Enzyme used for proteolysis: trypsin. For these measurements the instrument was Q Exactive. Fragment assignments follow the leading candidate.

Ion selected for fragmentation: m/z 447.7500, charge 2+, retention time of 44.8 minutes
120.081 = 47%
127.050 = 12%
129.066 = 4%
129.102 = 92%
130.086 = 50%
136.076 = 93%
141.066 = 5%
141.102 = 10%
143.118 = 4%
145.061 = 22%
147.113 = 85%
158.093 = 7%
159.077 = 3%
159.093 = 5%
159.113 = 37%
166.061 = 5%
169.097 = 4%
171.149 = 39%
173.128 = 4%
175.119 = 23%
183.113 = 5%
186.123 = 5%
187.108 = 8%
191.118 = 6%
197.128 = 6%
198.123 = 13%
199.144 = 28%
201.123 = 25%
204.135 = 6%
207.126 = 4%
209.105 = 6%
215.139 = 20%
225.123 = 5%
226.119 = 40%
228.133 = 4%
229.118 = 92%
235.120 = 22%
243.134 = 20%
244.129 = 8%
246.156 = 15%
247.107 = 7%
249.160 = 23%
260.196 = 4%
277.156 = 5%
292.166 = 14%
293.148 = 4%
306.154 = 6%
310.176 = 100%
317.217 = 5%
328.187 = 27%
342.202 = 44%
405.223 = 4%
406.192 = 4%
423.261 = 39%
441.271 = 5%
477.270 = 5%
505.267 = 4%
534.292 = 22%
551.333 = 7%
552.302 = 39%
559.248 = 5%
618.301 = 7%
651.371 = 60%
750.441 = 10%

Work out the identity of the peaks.
y1 = 147.113; y2 = 310.176; y3 = 423.261; y4 = 552.302; y5 = 651.371; y6 = 750.441; b2 = 145.061; b3 = 244.129; y1-H2O = 129.102; y1-NH3 = 130.086; y2-H2O = 292.166; y2-NH3 = 293.148; y4-H2O = 534.292; b2-H2O = 127.050; b3-H2O = 226.119; internal SV-CO = 159.113; internal SV-H2O = 169.097; internal VV-CO = 171.149; internal SV = 187.108; internal VV = 199.144; internal VE-CO = 201.123; internal EL-CO = 215.139; internal EL-H2O = 225.123; internal VE = 229.118; internal EL = 243.134; internal LY-CO = 249.160; internal LY = 277.156; internal VVE = 328.187; internal VEL = 342.202; internal VVEL = 441.271; internal VELY = 505.267; imm Y = 136.076

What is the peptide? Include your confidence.
GSVVELYK (confidence 99%)

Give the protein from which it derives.
Peptidase, M24 family protein (TDE_1482, Q73MM6), residues 80 to 87.